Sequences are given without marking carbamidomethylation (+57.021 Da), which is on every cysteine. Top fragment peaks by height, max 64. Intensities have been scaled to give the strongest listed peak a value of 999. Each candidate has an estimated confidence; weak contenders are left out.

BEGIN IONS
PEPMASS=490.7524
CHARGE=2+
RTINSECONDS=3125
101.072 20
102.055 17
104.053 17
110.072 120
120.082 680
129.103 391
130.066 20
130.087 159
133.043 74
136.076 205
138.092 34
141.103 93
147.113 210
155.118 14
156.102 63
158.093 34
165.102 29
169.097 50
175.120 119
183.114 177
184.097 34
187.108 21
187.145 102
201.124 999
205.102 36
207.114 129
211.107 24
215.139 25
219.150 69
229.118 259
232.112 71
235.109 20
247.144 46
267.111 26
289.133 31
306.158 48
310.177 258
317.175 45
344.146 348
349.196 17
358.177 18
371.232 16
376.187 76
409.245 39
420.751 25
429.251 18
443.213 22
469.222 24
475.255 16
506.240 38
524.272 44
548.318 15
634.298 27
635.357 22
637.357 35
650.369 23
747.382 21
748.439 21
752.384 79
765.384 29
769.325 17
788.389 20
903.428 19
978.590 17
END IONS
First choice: DLDLDVYK
Reliability: 99%
Modified residues: none
Precursor mass error: +4.1 ppm
Bond coverage: 6 of 7
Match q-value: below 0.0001
Neutral mass: 979.490 Da
Residues whose order the peaks leave open: D1-L2
Assigned peaks: 129.103 y1-H2O | 130.087 y1-NH3 | 136.076 Y immonium | 147.113 y1 | 201.124 a2 | 211.107 b2-H2O | 229.118 b2 | 310.177 y2 | 344.146 b3 | 409.245 y3 | 443.213 internal-DLDV | 524.272 y4 | 637.357 y5 | 752.384 y6

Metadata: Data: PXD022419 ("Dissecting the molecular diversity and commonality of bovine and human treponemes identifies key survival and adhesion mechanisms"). Experimental condition: material: cell pellet. The digestion used trypsin. MS instrument: Q Exactive.